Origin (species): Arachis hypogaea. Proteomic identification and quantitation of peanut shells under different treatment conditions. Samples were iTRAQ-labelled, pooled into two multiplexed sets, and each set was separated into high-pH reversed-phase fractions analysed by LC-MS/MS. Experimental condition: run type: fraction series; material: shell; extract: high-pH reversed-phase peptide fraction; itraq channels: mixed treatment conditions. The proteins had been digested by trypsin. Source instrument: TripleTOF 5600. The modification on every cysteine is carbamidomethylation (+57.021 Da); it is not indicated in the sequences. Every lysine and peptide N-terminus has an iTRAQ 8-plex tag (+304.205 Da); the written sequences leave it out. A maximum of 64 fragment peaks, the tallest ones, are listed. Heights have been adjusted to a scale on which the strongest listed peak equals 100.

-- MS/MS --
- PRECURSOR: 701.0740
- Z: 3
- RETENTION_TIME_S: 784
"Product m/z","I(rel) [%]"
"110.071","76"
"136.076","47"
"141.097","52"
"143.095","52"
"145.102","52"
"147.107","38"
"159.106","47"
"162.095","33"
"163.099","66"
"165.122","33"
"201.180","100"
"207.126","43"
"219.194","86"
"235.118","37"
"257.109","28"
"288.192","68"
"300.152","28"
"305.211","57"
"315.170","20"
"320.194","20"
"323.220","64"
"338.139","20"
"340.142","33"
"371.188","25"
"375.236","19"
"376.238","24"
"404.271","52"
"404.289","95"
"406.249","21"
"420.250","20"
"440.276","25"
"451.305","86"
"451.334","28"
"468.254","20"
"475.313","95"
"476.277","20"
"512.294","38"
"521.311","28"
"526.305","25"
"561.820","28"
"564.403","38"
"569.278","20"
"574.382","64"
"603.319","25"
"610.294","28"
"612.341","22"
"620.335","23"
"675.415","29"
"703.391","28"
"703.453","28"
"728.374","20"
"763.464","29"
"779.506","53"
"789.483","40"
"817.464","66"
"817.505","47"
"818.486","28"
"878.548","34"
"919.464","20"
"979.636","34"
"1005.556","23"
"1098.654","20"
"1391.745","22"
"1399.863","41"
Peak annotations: y2 +LK at 564.403; y4 +SQ at 779.506; y5 +V at 878.548; b1 +V at 404.289; b2 +A at 475.313; b3 +V at 574.382; b5 +EN at 817.464; b7^2 +PH at 526.305; b8^2 +A at 561.820; b9^2 +T at 612.341; b11-H2O at 1391.745; a5 at 789.483; internal-VSQ at 315.170; H immonium at 110.071; cleaved tag at 305.211
Rank 1: VAVENPHATVSQLK
Probability: 99%
Modified residues: only the fixed ones
Chemical formula: C79[13C]14H157N25[15N]2O27
Precursor mass error: -7.2 ppm
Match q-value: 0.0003
Observed mass: 2100.200 Da